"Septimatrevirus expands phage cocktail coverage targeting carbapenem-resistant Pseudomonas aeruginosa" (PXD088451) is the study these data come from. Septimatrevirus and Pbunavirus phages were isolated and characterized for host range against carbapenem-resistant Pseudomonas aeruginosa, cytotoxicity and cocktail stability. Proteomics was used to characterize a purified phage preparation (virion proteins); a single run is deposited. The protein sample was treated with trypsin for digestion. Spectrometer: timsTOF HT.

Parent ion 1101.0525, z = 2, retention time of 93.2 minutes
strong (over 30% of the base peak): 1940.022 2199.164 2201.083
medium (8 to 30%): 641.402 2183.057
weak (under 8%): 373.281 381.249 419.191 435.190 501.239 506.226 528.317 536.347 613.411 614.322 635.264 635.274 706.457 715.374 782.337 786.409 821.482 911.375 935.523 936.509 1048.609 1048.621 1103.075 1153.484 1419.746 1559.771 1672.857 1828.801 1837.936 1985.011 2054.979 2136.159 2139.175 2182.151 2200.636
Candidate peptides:
  SEFAAEFENQLNDGLYLIK (very high, 99%)
Modifications: none
Chemical formula: C100H149N23O33
Calculated mass: 2200.0688 Da
Mass error: +9.8 ppm
Ions assigned: 373.281 = y3, 435.190 = b4, 506.226 = b5, 536.347 = y4, 635.264 = b6, 706.457 = y6, 782.337 = b7, 821.482 = y7, 911.375 = b8, 935.523 = y8, 1048.609 = y9, 1153.484 = b10, 1419.746 = y12, 1828.801 = b16, 1837.936 = y16, 1985.011 = y17, 2054.979 = b18, 2201.083 = precursor